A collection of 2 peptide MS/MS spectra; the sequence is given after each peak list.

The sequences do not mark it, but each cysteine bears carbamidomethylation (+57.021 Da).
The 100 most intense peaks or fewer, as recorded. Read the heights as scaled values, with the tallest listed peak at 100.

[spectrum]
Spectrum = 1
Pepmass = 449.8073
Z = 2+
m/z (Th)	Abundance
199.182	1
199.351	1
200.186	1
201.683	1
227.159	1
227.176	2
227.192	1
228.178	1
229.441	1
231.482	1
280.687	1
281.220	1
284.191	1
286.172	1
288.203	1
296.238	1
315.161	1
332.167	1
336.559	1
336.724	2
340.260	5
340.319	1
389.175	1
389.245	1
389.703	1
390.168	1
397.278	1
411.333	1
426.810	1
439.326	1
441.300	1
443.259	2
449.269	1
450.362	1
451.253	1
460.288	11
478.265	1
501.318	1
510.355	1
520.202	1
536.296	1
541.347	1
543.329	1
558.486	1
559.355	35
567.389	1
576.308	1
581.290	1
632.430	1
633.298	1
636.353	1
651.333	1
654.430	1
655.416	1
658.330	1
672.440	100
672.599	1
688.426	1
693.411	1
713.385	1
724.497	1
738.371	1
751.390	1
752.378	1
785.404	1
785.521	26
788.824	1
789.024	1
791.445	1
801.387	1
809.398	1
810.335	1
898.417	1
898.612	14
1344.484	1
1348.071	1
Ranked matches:
1) ILLVAK[hydroxyisobutyryl]R | fairly confident, 85%
Identified fragments: 199.182 -> a2; 227.176 -> b2; 336.724 -> y5²⁺; 340.260 -> b3; 389.245 -> y2; 397.278 -> int LLVA; 411.333 -> a4; 439.326 -> b4; 441.300 -> parent-NH3²⁺; 443.259 -> y3-NH3; 460.288 -> y3; 510.355 -> b5; 541.347 -> y4-H2O; 559.355 -> y4; 655.416 -> y5-NH3; 672.440 -> y5; 724.497 -> b6; 785.521 -> y6; 898.612 -> parent

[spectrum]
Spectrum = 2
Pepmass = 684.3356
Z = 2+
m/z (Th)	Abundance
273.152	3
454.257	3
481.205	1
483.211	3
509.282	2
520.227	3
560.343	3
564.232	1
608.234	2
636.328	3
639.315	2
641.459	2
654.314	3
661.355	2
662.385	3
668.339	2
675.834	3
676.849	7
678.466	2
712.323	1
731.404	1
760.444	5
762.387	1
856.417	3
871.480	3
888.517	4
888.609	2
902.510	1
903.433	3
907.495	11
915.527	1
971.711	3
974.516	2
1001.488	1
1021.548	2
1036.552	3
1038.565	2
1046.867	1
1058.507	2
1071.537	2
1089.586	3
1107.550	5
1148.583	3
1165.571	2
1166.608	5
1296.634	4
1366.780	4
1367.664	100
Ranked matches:
1) AMEEFVK[hydroxyisobutyryl]HYK | fairly confident, 85%
Identified fragments: 454.257 -> y6²⁺; 608.234 -> b5; 661.355 -> y4; 675.834 -> parent-NH3²⁺; 760.444 -> y5; 903.433 -> b7-H2O; 907.495 -> y6; 1036.552 -> y7; 1058.507 -> b8; 1148.583 -> y8-NH3; 1165.571 -> y8; 1296.634 -> y9; 1367.664 -> parent

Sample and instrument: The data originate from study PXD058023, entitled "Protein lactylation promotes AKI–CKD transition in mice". Species of origin: Mus musculus. Protease: trypsin. Instrument: timsTOF Pro. Multiply charged fragments may be listed at their singly charged m/z, since the data were charge-deconvoluted.